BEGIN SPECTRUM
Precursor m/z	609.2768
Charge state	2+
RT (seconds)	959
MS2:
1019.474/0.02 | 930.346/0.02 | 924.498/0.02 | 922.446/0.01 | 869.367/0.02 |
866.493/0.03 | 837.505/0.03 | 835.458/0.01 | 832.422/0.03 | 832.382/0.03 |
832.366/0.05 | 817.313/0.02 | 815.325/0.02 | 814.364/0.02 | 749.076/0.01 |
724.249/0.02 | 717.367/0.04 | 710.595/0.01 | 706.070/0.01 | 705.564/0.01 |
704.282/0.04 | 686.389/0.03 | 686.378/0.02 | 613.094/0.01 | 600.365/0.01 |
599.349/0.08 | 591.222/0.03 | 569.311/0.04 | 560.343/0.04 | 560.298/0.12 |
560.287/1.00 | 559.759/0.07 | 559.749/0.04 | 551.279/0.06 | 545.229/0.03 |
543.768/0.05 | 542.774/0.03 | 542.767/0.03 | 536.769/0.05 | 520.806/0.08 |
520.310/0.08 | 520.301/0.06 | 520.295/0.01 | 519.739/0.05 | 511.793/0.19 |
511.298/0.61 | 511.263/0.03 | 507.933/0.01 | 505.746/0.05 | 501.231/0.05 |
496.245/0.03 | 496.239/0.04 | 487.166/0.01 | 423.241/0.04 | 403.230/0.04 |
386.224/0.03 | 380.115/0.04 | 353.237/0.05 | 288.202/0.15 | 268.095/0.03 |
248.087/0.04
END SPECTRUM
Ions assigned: 288.202: y2; 403.230: y3; 496.239: y8-H3PO4++; 545.229: y8++; 560.287: parent-H3PO4++; 599.349: y5; 815.325: b6; 832.366: b7-H3PO4; 922.446: y7; 930.346: b7
Proposed peptides:
* KS[+79.9663]RS[+79.9663]PVDLR [0.99]
Elemental formula: C44H82N16O20P2
Share of listed intensity explained: 36%
Bond coverage: 5 of 8
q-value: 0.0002
Species: Homo sapiens
Neutral mass: 1216.539 Da

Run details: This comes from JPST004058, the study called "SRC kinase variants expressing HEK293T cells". This sample is of Homo sapiens origin. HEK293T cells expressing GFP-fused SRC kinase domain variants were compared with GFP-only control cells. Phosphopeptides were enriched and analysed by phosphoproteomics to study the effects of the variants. Sample conditions: strain: HEK293T; material: cell lysate; extract: TiO2 phosphopeptide enrichment. For digestion, trypsin was used.